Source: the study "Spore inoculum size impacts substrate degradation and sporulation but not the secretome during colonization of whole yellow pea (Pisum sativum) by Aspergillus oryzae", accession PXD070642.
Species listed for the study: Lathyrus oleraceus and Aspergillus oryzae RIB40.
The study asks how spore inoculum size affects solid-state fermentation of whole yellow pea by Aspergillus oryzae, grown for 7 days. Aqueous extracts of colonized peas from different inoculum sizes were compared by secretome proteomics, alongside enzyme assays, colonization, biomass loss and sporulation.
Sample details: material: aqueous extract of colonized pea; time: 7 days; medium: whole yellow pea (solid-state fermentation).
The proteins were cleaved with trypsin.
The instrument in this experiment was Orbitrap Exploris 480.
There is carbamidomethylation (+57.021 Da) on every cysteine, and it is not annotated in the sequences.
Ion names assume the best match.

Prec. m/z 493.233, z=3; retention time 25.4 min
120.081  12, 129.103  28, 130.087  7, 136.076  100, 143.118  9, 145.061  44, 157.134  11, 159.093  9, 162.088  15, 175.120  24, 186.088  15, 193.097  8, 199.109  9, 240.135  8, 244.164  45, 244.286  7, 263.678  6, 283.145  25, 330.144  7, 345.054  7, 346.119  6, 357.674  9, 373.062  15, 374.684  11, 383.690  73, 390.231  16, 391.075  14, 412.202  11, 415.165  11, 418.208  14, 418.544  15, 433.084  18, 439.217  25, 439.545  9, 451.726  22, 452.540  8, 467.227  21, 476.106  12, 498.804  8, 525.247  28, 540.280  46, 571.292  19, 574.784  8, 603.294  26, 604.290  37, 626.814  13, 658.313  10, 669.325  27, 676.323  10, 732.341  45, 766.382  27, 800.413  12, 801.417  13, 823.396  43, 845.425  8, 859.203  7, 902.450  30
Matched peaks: y1 at 175.120, y3 at 467.227, y4 at 604.290, y5 at 732.341, y6 at 845.425, y7 at 902.450, y7 2+ at 451.726, y8 2+ at 525.247, y9 2+ at 574.784, y10 2+ at 603.294, b2 at 145.061, b4 at 330.144, y5-H2O 2+ at 357.674, y10-CH4SO 2+ at 571.292, y11-H2O 2+ at 658.313, imm(Y) at 136.076
Proposed sequence: SGQGVM[Oxidation]GIQHYER - confident
Mods: oxidation on M6
Calculated mass: 1476.6780 Da
Intensity explained: 39%
Bond coverage: 10 of 12
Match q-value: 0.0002
Protein: DNA, SC113 (AO090120000232, Q2U6H7)
Organism: Aspergillus oryzae
Observed mass: 1476.677 Da
Order not fixed by the main ion series: S1-G2, Y11-E12